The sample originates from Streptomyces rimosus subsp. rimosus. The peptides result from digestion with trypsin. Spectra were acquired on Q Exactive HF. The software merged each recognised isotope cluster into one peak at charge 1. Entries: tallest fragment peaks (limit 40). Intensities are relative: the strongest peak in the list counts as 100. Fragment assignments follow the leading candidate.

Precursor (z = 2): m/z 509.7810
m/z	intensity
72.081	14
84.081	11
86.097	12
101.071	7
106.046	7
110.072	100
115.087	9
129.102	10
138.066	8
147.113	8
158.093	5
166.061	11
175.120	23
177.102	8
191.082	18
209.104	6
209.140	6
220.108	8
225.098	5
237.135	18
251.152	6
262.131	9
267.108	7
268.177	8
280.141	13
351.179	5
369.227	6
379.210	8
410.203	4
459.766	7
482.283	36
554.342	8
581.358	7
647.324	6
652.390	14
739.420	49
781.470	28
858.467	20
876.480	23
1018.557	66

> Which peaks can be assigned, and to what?
175.120 y1 +R, 581.358 y5, 652.390 y6 +A, 739.420 y7 +S, 876.480 y8 +H, 280.141 b3 +AAH, 158.093 y1-NH3, 858.467 y8-H2O, 262.131 b3-H2O, 115.087 a2, 1018.557 parent, 209.104 int AH, 225.098 int HS, 251.152 int LH, 72.081 immonium V, 86.097 immonium L/I, 110.072 immonium H

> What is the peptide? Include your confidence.
AAHSAGVLHR
Estimated probability: 98%